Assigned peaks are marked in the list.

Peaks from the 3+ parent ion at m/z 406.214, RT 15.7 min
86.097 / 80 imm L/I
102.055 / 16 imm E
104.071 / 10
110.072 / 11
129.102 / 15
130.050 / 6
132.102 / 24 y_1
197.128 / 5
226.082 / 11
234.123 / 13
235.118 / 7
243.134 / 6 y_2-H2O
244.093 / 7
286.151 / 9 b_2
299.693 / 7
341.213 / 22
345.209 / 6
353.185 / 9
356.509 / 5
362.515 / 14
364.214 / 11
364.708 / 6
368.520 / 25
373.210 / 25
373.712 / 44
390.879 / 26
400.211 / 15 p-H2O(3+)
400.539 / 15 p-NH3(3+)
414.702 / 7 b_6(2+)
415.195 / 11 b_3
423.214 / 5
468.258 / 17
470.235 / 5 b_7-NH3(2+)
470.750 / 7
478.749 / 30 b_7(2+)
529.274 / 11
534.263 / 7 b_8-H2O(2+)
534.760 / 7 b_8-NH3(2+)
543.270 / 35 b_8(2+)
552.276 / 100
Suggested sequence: REEQERKEL
Assignment confidence: confident, 99%
Alternatives: -
Theoretical neutral mass: 1215.6208 Da; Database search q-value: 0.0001; Source protein: Transcription initiation factor TFIID subunit 1 (TAF1, P21675); Taxon: Homo sapiens; Order not fixed by the main ion series: R1-E2, Q4-R6

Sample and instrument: Sample organism: Homo sapiens. Experimental condition: strain: HMy2.C1R transfected with HLA-B*40:02; material: B lymphoblastoid cells; extract: HLA class I-bound peptides (W6/32 immunoaffinity, acid elution). No protease was used to prepare these peptides. Peptides were fragmented with HCD and the spectra were recorded on Q Exactive.